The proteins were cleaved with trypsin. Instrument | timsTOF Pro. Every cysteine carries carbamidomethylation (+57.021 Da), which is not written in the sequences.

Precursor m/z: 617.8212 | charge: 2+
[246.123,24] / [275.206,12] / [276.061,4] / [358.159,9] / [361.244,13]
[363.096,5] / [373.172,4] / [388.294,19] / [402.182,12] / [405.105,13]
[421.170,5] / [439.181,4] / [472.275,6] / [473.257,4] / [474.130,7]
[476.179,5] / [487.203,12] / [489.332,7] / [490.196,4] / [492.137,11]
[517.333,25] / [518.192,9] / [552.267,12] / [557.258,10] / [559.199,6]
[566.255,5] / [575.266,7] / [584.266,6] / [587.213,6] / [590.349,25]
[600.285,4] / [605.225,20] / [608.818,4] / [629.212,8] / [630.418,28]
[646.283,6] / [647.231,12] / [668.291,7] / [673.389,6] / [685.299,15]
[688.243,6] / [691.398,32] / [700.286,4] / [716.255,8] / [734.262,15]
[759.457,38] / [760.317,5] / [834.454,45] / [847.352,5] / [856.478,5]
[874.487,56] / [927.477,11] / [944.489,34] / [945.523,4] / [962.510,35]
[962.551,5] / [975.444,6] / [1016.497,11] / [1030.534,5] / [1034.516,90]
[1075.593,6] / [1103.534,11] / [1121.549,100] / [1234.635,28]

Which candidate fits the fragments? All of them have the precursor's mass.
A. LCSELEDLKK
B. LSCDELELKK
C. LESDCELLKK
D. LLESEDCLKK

Option B. Matched b and y ions by option: 6 for A, 11 for B, 7 for C and 4 for D.

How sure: 99%
Assigned peaks: y2 = 275.206; internal DEL = 358.159; internal SCD = 363.096; y3 = 388.294; internal CDE = 405.105; b4 = 476.179; internal DELE = 487.203; internal SCDE = 492.137; y4 = 517.333; internal CDEL = 518.192; y9-H2O²⁺ = 552.267; b5-H2O = 587.213; b5 = 605.225; p-H2O²⁺ = 608.818; y5 = 630.418; y6 = 759.457; b7 = 847.352; y7-H2O = 856.478; y7 = 874.487; y8-H2O = 1016.497; y8 = 1034.516; y9-H2O = 1103.534; y9 = 1121.549; p = 1234.635